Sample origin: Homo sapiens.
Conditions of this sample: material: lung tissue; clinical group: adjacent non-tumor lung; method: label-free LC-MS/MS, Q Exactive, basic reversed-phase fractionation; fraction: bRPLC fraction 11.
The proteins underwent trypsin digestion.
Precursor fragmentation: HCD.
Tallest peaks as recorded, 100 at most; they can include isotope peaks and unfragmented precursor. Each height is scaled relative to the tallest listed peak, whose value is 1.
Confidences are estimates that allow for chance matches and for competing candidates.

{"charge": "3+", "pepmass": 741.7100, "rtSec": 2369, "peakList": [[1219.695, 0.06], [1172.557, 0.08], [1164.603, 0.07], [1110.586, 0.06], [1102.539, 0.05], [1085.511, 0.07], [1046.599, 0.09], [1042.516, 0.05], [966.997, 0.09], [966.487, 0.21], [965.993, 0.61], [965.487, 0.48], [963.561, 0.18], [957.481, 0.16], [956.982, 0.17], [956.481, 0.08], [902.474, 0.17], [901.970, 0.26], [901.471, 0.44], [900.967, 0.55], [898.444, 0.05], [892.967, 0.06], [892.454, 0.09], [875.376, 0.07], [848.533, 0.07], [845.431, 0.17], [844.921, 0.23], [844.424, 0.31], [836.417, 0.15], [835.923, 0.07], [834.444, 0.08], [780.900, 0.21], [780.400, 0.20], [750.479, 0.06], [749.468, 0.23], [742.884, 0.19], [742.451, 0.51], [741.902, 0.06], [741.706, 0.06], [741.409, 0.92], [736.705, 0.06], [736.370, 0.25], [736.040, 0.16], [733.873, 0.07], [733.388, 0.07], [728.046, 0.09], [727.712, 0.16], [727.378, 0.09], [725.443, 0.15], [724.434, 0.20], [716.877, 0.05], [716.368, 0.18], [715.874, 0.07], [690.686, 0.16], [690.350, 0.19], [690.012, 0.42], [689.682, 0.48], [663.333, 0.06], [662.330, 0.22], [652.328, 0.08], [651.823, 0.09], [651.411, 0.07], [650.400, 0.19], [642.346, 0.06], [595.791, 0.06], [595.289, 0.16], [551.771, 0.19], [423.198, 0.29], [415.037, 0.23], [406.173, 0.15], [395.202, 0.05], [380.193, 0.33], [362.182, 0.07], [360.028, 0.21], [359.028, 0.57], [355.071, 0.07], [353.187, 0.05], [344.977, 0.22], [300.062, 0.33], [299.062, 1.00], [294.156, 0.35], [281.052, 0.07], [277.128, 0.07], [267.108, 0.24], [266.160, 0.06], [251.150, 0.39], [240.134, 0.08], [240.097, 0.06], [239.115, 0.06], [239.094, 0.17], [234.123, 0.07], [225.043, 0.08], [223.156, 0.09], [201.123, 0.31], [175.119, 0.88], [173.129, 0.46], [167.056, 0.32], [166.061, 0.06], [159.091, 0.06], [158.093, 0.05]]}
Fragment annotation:
175.12: y1 +R
1102.54: y9
551.77: y9++
595.29: y10++ +S
651.82: y11++ +L
715.87: y12++ +K
780.40: y13++ +E
844.42: y14++ +Q
900.97: y15++ +L
965.49: y16++ +E
689.68: y17+++ +H
294.16: b2 +[Carbamyl]-LH
423.20: b3 +E
158.09: y1-NH3
1085.51: y9-NH3
892.45: y15-NH3++
956.48: y16-H2O++
956.98: y16-NH3++
266.16: a2
395.20: a3
736.04: precursor-NH3+++
741.71: precursor+++
362.18: HEL-H2O internal
380.19: HEL internal
595.79: y10++ 13C
652.33: y11++ 13C
690.01: y17+++ 13C
690.35: y17+++ 13C2
690.69: y17+++ 13C3
736.37: precursor-NH3+++ 13C
736.71: precursor-NH3+++ 13C2
780.90: y13++ 13C
844.92: y14++ 13C
901.47: y15++ 13C
901.97: y15++ 13C2
902.47: y15++ 13C3
957.48: y16-NH3++ 13C
965.99: y16++ 13C
966.49: y16++ 13C2
967.00: y16++ 13C3
Top candidate: [Carbamyl]-LHELQEKLSPLGEEMRDR, 0.99
Calculated mass: 2222.1114 Da; Error: -1.4 ppm; From protein: Apolipoprotein A-I (APOA1, P02647); Protein's organism: Homo sapiens; Neutral mass: 2222.108 Da; Order taken from the database: P10-D17